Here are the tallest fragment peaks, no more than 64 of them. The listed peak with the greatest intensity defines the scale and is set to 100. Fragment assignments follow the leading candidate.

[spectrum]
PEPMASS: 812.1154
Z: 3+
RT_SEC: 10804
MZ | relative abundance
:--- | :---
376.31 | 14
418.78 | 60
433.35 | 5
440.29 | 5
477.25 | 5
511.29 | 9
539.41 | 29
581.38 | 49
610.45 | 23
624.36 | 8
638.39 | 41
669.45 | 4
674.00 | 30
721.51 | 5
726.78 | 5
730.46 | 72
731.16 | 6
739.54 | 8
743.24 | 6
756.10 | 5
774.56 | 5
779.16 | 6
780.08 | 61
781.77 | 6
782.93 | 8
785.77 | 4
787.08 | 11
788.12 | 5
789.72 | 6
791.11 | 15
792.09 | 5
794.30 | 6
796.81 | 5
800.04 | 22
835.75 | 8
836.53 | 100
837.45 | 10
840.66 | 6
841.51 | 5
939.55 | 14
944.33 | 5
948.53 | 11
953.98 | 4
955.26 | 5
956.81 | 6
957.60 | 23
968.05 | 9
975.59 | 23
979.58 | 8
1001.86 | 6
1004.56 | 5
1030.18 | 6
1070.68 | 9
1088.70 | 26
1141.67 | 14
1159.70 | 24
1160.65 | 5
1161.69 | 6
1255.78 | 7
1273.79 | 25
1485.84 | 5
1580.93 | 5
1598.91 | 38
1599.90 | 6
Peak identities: {"y1": 376.31, "y5++": 418.78, "y2": 539.41, "y8++": 581.38, "y3": 610.45, "y9++": 638.39, "y10++": 674.00, "y11++": 730.46, "y4": 739.54, "y12++": 787.08, "b16-H2O++": 791.11, "b16++": 800.04, "y5": 836.53, "b19-H2O++": 939.55, "b19++": 948.53, "b10-H2O": 957.60, "y16++": 968.05, "b10": 975.59, "b20++": 1030.18, "b11-H2O": 1070.68, "b11": 1088.70, "b12-H2O": 1141.67, "b12": 1159.70, "b12 M+1": 1160.65, "y8": 1161.69, "b13-H2O": 1255.78, "b13": 1273.79, "b15": 1485.84, "b16-H2O": 1580.93, "b16": 1598.91, "b16 M+1": 1599.90}
Best match: SLSVLSSSTIIANPDIPEAYK[+229.1629], probability 99%
Chemical formula: C106[13C]4H181N24[15N]O36
Explained intensity: 75%
Backbone bonds with an ion: 12 of 20
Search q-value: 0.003
Source protein: Replication protein A 70 kDa DNA-binding subunit (RPA1, P27694)
Location: 390-410
Taxon: Homo sapiens
Measured neutral mass: 2433.324 Da

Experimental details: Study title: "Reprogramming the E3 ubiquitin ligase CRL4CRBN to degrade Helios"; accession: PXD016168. Material from Homo sapiens was analysed. Sample details: run type: fraction series; strain: Jurkat; material: cells; health: T-cell acute lymphoblastic leukemia cell line; time: 4 hours; tmt channels: vehicle (DMSO) x3, ALV1 1 µM, ALV2 1 µM; fraction: 10. Proteolysis: trypsin. Tandem mass spectra were obtained on Orbitrap Fusion Lumos by means of CID fragmentation. Fragment masses are of low resolution, good to about 0.5 m/z.